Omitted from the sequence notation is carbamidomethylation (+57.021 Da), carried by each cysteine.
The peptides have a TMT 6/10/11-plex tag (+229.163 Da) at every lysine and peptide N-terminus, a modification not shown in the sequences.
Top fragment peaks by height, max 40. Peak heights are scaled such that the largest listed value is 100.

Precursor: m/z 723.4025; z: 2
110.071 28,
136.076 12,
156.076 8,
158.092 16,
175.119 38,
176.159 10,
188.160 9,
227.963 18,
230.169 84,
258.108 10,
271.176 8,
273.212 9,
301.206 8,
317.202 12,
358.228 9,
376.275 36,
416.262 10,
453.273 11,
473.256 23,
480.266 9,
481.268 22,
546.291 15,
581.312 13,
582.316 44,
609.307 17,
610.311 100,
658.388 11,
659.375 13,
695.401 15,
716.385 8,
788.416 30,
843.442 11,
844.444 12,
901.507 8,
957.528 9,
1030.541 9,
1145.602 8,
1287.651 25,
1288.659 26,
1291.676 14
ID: AMNLEIEQLR
Posterior probability: 99%
Other contenders: -
Mods: only the fixed ones
Monoisotopic mass: 1444.7911 Da
Intensity explained: 34%
Cleavages seen: 7 of 9
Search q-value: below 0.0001
Marked peaks:
158.092,y1-NH3
175.119,y1
230.169,cleaved tag
271.176,y2-NH3
273.212,a1
301.206,b1
416.262,y3
546.291,b3
658.388,y5
659.375,b4
788.416,b5
901.507,b6
1030.541,b7
1145.602,y9

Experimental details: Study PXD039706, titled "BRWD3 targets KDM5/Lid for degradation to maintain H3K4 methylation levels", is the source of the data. The sample was prepared from Drosophila melanogaster. Sample details: material: embryos; time: 18-24 h after egg laying; extract: anti-HA immunoprecipitation; mixed conditions: BRWD3-HA IP and Oregon-R control IP, 3 replicates each. The protease used was trypsin. Fragmentation by HCD; spectra measured on Orbitrap Fusion.